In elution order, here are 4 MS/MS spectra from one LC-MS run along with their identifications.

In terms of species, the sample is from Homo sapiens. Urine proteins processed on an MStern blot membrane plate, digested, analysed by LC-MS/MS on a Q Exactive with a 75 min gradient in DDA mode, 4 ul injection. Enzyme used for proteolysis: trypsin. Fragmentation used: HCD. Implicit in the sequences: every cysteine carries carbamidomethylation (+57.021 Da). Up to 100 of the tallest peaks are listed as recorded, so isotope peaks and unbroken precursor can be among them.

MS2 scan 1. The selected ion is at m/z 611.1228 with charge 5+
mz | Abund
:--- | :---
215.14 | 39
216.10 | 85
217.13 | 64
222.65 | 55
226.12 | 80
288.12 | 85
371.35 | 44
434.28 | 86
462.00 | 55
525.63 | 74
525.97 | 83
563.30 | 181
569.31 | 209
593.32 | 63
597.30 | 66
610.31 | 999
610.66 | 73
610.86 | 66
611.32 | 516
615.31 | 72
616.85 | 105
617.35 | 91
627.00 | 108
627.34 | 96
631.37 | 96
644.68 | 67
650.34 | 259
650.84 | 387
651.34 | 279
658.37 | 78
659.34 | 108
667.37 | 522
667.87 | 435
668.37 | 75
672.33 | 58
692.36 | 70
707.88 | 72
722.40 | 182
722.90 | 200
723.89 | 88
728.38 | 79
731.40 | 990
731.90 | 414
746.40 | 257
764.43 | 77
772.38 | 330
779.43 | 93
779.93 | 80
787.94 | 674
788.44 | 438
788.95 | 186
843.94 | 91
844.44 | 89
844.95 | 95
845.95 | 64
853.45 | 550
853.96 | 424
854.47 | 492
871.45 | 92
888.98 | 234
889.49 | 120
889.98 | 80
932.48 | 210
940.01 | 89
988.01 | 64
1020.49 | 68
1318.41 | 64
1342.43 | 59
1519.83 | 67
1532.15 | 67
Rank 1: SAELNKEVSTNTAMIQTSKTEITELRR selected as M+1
Est. probability: 0.90
From protein: Keratin, type I cytoskeletal 13 (KRT13, P13646)
Neutral mass: 3050.578 Da (M+1 peak)
Peaks accounted for: int. IT = 215.14, int. TN = 216.10, y(3)(2+) = 222.65, b(3) = 288.12, y(13)(3+) = 525.63, y(13)(3+) iso1 = 525.97, y(14)(3+) = 569.31, y(10)(2+) = 616.85, y(10)(2+) iso1 = 617.35, y(11)-H2O(2+) = 658.37, y(11)(2+) = 667.37, y(11)(2+) iso1 = 667.87, y(11)(2+) iso2 = 668.37, y(12)-H2O(2+) = 722.40, y(12)-NH3(2+) = 722.90, y(12)(2+) = 731.40, y(12)(2+) iso1 = 731.90, b(7) = 772.38, y(13)-NH3(2+) = 779.43, y(13)-NH3(2+) iso1 = 779.93, y(13)(2+) = 787.94, y(13)(2+) iso1 = 788.44, y(13)(2+) iso2 = 788.95, y(14)-NH3(2+) = 844.95, y(14)(2+) = 853.45, y(14)(2+) iso1 = 853.96, b(8) = 871.45, y(15)(2+) = 888.98, y(15)(2+) iso1 = 889.49, y(17)-NH3(2+) = 988.01

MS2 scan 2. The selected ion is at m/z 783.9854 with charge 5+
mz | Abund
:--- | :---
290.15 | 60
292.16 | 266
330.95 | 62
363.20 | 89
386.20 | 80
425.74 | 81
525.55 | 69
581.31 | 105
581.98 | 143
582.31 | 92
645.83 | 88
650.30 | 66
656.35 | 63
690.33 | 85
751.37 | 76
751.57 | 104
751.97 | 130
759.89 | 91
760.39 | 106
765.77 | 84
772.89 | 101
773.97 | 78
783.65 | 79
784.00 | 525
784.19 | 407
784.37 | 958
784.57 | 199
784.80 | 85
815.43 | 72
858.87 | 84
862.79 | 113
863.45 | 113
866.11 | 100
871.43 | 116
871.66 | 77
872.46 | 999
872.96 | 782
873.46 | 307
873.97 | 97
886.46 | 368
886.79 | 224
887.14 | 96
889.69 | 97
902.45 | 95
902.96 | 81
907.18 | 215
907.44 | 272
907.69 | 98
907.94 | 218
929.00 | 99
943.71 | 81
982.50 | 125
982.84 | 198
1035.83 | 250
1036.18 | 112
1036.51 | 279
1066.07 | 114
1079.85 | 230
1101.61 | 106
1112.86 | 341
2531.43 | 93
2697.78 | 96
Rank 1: YKAAFTECCQAADKAACLLPKLDELRDEGKASSAK
Est. probability: 0.90
Mass error: -1.5 ppm
From protein: Albumin (ALB, P02768)
Neutral mass: 3914.891 Da
Peaks accounted for: int. AAF = 290.15, b(2) = 292.16, b(3) = 363.20, int. AADK = 386.20, b(5) = 581.31, y(16)(3+) = 581.98, y(16)(3+) iso1 = 582.31, y(12)(2+) = 645.83, y(14)-NH3(2+) = 751.37, y(14)(2+) = 759.89, y(8)-NH3 = 760.39, y(15)-NH3(2+) = 815.43, y(24)(3+) = 862.79, y(16)-H2O(2+) = 863.45, y(16)(2+) = 872.46, y(16)(2+) iso1 = 872.96, y(16)(2+) iso2 = 873.46, y(16)(2+) iso3 = 873.97, y(25)(3+) = 886.46, y(25)(3+) iso1 = 886.79, y(17)(2+) = 929.00, y(27)(3+) = 982.50, y(27)(3+) iso1 = 982.84, y(28)(3+) = 1035.83

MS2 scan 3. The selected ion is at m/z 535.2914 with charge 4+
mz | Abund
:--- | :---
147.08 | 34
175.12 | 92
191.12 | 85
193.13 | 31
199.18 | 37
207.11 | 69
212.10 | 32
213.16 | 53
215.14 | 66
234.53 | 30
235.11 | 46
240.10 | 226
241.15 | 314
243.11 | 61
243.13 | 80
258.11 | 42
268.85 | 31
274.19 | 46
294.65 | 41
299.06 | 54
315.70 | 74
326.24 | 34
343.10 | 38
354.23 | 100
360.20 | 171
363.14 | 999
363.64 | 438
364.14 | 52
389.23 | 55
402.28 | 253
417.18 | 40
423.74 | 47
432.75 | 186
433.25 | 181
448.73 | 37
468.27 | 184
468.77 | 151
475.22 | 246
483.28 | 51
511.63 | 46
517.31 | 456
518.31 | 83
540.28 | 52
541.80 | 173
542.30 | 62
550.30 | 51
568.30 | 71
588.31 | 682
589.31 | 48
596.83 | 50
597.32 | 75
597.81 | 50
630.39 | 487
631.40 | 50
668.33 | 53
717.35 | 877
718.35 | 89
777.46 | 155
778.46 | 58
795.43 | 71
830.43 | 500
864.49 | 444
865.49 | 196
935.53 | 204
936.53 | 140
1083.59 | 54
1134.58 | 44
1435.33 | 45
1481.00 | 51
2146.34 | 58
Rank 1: EQIKSLNNQFASFIDKVR selected as M+1
Est. probability: 0.90
From protein: Keratin, type II cytoskeletal 1 (KRT1, P04264)
Neutral mass: 2137.136 Da (M+1 peak)
Peaks accounted for: y(1) = 175.12, y(3)-NH3(2+) = 193.13, b(2)-H2O = 240.10, b(2) = 258.11, y(2) = 274.19, y(5)(2+) = 315.70, y(6)(2+) = 389.23, y(3) = 402.28, y(7)-H2O(2+) = 423.74, y(7)(2+) = 432.75, y(7)(2+) iso1 = 433.25, y(8)(2+) = 468.27, y(8)(2+) iso1 = 468.77, y(4) = 517.31, y(4) iso1 = 518.31, y(9)(2+) = 541.80, y(9)(2+) iso1 = 542.30, b(5)-H2O = 568.30, y(10)-H2O(2+) = 596.83, y(10)-NH3(2+) = 597.32, y(5) = 630.39, y(5) iso1 = 631.40, y(6) = 777.46, y(6) iso1 = 778.46, b(7)-H2O = 795.43, y(7) = 864.49, y(7) iso1 = 865.49, y(8) = 935.53, y(8) iso1 = 936.53

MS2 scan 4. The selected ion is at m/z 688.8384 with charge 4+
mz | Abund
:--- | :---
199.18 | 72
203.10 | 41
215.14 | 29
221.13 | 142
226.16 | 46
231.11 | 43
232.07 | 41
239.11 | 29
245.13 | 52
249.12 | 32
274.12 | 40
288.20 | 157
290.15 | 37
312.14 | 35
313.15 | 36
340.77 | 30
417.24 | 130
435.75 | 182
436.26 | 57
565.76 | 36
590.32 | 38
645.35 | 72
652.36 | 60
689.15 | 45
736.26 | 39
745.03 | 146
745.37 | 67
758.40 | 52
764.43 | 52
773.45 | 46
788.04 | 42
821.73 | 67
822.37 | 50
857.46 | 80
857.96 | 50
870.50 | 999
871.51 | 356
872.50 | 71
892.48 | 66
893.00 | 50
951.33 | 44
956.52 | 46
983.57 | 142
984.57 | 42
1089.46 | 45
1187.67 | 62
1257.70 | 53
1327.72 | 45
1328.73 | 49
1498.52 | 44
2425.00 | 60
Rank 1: AAFTECCQAADKAACLLPKLDELR selected as M+1
Est. probability: 0.90
From protein: Albumin (ALB, P02768)
Neutral mass: 2751.324 Da (M+1 peak)
Peaks accounted for: int. FT-CO = 221.13, int. PK = 226.16, int. FT-H2O = 231.11, int. AC = 232.07, int. FT = 249.12, int. CL = 274.12, y(2) = 288.20, b(3) = 290.15, y(3) = 417.24, y(7)(2+) = 435.75, y(7)(2+) iso1 = 436.26, y(5) = 645.35, y(6) = 773.45, y(7) = 870.50, y(7) iso1 = 871.51, y(7) iso2 = 872.50, y(16)(2+) = 892.48, b(8)-NH3 = 951.33, y(17)(2+) = 956.52, y(8) = 983.57, y(8) iso1 = 984.57, y(11) = 1327.72, y(11) iso1 = 1328.73